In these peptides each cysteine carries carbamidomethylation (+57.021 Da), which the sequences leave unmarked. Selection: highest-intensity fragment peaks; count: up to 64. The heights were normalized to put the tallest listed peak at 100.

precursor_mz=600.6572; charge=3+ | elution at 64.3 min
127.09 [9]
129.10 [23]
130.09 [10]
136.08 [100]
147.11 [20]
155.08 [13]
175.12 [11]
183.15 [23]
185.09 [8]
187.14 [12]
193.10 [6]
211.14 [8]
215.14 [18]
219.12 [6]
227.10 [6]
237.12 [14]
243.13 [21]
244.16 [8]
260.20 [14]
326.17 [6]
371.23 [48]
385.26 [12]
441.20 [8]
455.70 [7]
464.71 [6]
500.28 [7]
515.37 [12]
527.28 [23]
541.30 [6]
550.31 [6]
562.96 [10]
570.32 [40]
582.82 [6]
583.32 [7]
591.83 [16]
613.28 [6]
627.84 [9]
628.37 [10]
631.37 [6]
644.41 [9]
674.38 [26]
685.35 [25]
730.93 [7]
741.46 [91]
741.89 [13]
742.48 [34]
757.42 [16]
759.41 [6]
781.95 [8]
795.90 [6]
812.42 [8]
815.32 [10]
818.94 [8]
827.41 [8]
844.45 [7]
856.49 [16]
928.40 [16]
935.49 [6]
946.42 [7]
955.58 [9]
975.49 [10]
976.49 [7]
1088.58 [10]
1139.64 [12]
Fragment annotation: y6 = 741.46; y6++ = 371.23; a2 = 183.15; b9-H2O = 928.40; y4 = 515.37; y1 = 175.12; y15+++ = 562.96; y5 = 644.41; b2 = 211.14; b9 = 946.42; PEV internal = 326.17; b6 = 613.28
Best match: LPGSEEMTTLPEVLKR
Confidence: confident, 99%
PTMs: none | Elemental formula: C78H134N20O26S | Matched intensity: 26% | Cleavages seen: 8 of 15 | Organism: Dicentrarchus labrax | Order not shown by the fragments: G3-E6, M7-T9, V13-K15
Probable second peptide in the scan: YGPLDDPSVVEKDLPR/3 at m/z 600.64, with y3 = 385.26; y4 = 500.28; y6 = 757.42; y7 = 856.49; y10 = 1139.64

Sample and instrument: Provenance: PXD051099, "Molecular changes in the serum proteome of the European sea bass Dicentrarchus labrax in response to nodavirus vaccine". Source organism: Dicentrarchus labrax. Sample conditions: material: blood serum. Enzyme used for proteolysis: trypsin. Run on Orbitrap Exploris 480.